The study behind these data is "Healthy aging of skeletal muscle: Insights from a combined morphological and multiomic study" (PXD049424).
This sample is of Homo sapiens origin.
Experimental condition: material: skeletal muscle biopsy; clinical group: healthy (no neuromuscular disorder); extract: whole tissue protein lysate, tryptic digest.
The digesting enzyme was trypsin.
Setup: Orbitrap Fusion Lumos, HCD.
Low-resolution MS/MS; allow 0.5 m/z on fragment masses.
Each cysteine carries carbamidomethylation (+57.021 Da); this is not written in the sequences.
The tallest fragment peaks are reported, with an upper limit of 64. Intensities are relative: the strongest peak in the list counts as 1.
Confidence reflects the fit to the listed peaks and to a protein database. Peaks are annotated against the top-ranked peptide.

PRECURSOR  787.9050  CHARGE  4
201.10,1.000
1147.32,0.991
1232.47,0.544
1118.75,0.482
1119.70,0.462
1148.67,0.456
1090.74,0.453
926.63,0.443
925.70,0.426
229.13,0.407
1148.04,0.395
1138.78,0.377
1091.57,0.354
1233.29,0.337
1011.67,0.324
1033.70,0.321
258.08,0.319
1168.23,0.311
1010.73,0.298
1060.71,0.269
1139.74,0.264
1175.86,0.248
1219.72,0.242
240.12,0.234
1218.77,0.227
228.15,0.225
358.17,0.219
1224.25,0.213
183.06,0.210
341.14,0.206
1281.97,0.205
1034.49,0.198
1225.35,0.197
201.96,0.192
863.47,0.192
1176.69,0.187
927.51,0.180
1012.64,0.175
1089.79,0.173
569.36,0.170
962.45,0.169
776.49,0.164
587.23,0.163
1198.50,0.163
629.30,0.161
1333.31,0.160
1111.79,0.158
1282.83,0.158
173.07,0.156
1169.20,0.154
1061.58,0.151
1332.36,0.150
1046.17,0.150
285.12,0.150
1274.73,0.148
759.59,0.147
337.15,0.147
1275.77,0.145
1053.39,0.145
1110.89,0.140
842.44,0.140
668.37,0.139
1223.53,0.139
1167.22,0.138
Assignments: nothing assigned
Top hit: no confident match